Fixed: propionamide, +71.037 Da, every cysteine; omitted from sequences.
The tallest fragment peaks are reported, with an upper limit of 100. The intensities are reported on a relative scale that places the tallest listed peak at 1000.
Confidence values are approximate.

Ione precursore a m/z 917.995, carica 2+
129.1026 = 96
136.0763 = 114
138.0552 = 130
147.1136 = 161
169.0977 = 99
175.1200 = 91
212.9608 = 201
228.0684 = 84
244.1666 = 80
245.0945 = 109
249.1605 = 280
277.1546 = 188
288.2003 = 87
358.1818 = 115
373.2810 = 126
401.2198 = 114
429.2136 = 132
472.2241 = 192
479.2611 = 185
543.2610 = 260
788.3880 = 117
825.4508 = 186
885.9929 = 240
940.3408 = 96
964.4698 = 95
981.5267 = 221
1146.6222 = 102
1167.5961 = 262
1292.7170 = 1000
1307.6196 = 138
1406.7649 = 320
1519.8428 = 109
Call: APM(ox)LNPTLGVHEADLLK [99%]
Modified residues: oxidation on M3; Elemental formula: C81H135N21O25S; Intensity explained: 66%; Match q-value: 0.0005; From protein: NAD(P) transhydrogenase, mitochondrial (NNT, P11024); Protein's organism: Bos taurus; Residues whose order the peaks leave open: A1-P2, P6-L8, G9-V10, H11-D14
Peak annotations: 129.1026 is y1-18, 147.1136 is y1, 169.0977 is b2, 245.0945 is internal-PM(ox), 358.1818 is internal-PM(ox)L, 373.2810 is y3, 401.2198 is a4, 429.2136 is b4, 472.2241 is internal-PM(ox)LN, 479.2611 is b5-64, 543.2610 is b5, 788.3880 is b15(2+), 825.4508 is y7, 885.9929 is precursor-64(2+), 981.5267 is y9, 1292.7170 is y12, 1406.7649 is y13, 1519.8428 is y14

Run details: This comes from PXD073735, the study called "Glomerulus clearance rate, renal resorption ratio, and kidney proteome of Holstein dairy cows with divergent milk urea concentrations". Sample origin: Bos taurus. Sample conditions: strain: German Holstein; material: kidney cortex and medulla; medium: total mixed ration, 15% crude protein. The protease used was trypsin. MS used: Q Exactive HF.